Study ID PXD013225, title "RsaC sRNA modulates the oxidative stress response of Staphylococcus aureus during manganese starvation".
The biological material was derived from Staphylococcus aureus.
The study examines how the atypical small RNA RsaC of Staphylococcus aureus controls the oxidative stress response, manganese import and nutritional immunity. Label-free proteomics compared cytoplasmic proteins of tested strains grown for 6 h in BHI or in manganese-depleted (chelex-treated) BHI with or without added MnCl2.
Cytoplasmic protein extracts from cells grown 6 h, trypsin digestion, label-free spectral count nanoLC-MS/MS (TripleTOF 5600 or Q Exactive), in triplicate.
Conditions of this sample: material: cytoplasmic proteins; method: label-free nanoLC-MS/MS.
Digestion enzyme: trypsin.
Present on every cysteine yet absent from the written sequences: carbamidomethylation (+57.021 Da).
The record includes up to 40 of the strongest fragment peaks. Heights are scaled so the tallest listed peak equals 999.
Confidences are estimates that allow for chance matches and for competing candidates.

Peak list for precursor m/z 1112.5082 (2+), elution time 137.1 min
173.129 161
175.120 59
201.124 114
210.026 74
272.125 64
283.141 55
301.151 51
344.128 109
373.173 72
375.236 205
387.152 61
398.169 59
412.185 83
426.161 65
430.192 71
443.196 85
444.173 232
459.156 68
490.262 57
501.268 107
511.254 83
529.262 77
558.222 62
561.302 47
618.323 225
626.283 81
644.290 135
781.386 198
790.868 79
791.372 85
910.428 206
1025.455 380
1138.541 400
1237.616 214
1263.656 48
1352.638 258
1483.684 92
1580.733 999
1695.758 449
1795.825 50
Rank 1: SLGN(deam)GVDPMDVIDEYGADSLR
Match confidence: almost certain, 98%
Modifications: deamidation on N4 | Calculated monoisotopic mass: 2223.0001 Da | Precursor mass error: +0.8 ppm | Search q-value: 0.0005 | Species: Staphylococcus aureus | Precursor neutral mass: 2223.002 Da | Residues whose order the peaks leave open: S1-L2, G3-N4, S19-L20
Peak annotations: y1 (175.120), y3 (375.236), y4 (490.262), y5 (561.302), y6 (618.323), y7 (781.386), y8 (910.428), y9 (1025.455), y10 (1138.541), y11 (1237.616), y12 (1352.638), y13 (1483.684), y14 (1580.733), y14^2 (790.868), y15 (1695.758), b2 (201.124), b4 (373.173), b5 (430.192), b6 (529.262), b7 (644.290), b5-18 (412.185), b6-18 (511.254), b7-18 (626.283), a2 (173.129), a6 (501.268), int. N(deam)GV (272.125), int. DPM (344.128), int. N(deam)GVD (387.152), int. VDPM (443.196), int. DPMD (459.156), y14^2+i (791.372)